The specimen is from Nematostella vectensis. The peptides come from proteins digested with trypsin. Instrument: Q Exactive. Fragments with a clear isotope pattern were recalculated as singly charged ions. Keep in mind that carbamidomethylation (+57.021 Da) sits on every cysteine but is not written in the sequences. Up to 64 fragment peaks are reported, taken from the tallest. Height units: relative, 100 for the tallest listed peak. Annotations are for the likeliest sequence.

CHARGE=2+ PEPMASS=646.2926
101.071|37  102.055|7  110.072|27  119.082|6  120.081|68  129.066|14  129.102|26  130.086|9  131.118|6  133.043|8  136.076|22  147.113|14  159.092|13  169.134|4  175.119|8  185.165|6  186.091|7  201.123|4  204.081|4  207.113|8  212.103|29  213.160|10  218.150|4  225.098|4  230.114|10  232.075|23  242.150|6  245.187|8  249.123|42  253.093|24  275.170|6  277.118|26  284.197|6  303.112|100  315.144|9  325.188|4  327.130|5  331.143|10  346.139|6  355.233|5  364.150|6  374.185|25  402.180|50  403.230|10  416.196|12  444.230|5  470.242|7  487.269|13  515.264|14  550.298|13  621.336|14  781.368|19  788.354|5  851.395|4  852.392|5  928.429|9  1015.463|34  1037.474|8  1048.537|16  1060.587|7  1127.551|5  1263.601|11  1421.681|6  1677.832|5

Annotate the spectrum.
102.06 imm. E; 120.08 imm. F; 129.10 y1-18; 130.09 y1-17; 133.04 imm. C(cam); 147.11 y1; 201.12 y2-17; 218.15 y2; 249.12 a2; 275.17 y3; 277.12 b2; 346.14 b3-18; 364.15 b3; 403.23 y5; 550.30 y6; 621.34 y7; 781.37 y8; 928.43 y9; 1015.46 y10

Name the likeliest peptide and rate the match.
  FESFCAFGAGAK: 99%

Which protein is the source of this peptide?
Tubulin polymerization-promoting protein family member 3 (NEMVEDRAFT_v1g235494, A7SHU5), residues 10 to 21.